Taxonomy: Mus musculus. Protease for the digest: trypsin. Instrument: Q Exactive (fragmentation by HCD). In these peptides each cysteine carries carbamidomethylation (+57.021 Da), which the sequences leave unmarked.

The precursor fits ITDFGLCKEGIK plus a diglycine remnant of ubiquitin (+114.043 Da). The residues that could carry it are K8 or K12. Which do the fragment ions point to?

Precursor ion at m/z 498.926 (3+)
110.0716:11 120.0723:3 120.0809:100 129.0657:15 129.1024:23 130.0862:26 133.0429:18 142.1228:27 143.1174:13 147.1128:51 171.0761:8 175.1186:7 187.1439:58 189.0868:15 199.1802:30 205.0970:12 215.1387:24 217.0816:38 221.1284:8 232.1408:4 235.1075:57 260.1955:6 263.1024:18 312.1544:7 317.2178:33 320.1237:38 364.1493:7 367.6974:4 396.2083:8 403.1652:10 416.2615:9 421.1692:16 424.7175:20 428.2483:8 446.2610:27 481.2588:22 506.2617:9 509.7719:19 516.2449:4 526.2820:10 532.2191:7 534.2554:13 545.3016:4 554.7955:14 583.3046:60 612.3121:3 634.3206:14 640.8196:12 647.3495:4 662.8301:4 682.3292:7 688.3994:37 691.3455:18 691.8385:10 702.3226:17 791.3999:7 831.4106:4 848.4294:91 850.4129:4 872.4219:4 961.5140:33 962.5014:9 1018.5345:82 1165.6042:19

The modification lies on K8, hence ITDFGLCK[GG]EGIK. K8 fits y1+ at 147.1128, y3+ at 317.2178 and y4+ at 446.2610; the alternative, K12, fails to.

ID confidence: 99%
Peak labels: 120.08: imm(F), 129.10: y1-H2O+, 130.09: y1-NH3+, 133.04: imm(C(cam)), 147.11: y1+, 187.14: a2+, 189.09: internal TD-CO, 205.10: internal FG, 215.14: b2+, 217.08: internal TD, 235.11: internal DF-CO, 260.20: y2+, 263.10: internal DF, 312.15: b3-H2O+, 317.22: y3+, 320.12: internal DFG, 364.15: internal TDF, 421.17: internal TDFG, 424.72: y6++, 428.25: y4-H2O+, 446.26: y4+, 481.26: y7++, 506.26: a5+, 509.77: y8++, 516.24: b5-H2O+, 532.22: internal CK[GG]E, 534.26: b5+, 583.30: y9++, 640.82: y10++, 688.40: y5+, 691.35: y11++, 831.41: y6-NH3+, 848.43: y6+, 961.51: y7+, 1018.53: y8+, 1165.60: y9+